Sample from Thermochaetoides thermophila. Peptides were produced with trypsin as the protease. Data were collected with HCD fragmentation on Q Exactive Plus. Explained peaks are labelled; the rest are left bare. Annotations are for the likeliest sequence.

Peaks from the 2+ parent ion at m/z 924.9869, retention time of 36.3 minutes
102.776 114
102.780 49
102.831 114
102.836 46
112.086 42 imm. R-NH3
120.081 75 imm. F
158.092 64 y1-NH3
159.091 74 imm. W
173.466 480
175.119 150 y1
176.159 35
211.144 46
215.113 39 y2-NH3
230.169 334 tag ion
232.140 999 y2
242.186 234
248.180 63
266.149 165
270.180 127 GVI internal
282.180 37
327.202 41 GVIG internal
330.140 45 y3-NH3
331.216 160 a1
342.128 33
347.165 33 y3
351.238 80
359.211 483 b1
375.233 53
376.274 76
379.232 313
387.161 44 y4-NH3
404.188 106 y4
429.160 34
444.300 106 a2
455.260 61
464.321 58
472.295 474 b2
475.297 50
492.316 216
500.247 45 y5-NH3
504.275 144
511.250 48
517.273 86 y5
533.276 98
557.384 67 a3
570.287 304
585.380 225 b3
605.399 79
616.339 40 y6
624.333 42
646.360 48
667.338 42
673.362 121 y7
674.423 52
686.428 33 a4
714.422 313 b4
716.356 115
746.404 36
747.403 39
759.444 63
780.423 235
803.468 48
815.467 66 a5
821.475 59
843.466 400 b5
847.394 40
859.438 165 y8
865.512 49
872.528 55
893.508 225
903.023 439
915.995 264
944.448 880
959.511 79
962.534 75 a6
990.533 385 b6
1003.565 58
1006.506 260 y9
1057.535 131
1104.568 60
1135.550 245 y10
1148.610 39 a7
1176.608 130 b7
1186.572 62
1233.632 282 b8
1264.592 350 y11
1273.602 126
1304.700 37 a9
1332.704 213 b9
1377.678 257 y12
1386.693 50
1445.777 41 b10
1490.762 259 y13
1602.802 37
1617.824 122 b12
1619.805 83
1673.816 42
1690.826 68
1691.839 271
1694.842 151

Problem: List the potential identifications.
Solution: [+229.1629]-ELIEEFWGVIGDGR
Estimated probability: 99%

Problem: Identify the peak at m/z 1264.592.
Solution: mz=1264.592; ion=y11; description=the last 11 residues (EEFWGVIGDGR), charge 1+